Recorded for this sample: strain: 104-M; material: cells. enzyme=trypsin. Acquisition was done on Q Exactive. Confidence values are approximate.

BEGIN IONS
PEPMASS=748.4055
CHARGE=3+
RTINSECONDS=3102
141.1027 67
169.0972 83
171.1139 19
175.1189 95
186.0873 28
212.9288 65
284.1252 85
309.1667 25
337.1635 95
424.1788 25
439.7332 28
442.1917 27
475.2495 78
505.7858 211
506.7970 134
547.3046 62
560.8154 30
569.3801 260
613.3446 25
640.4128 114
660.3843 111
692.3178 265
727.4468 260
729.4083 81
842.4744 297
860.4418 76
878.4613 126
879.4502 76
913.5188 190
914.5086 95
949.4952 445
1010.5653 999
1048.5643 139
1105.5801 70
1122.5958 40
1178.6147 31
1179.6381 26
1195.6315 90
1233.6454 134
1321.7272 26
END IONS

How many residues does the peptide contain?
It has 23 residues.

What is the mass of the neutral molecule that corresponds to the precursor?
With 1.00728 as the proton mass, (m/z − 1.00728) × 3 = 2242.195 Da.

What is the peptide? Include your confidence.
AAGHPIISMAVGQPADSAPVVVR, probability 99%

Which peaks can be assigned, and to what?
1010.57 [y(10)], 949.50 [b(10)], 842.47 [y(8)], 727.45 [y(7)], 569.38 [y(5)], 505.79 [y(10)++], 913.52 [y(9)], 1048.56 [b(11)], 1233.65 [b(13)], 878.46 [b(9)], 640.41 [y(6)], 660.38 [b(7)], 175.12 [y(1)], 337.16 [b(4)], 1195.63 [y(12)], 284.13 [int. PAD], 169.10 [int. PA], 729.41 [b(8)-H2O], 475.25 [b(10)++], 860.44 [b(9)-H2O], 1105.58 [b(12)], 141.10 [int. PA-CO], 547.30 [b(6)], 1178.61 [y(12)-NH3], 560.82 [y(11)-H2O++], 439.73 [b(9)++], 186.09 [int. GQ], 442.19 [int. PADSA], 309.17 [a(4)], 171.11 [int. AV]

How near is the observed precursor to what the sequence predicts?
m/z (calc) = 748.4037; error = +2.4 ppm.

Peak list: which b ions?
b4, b6, b7, b9, b10, b11, b12 and b13.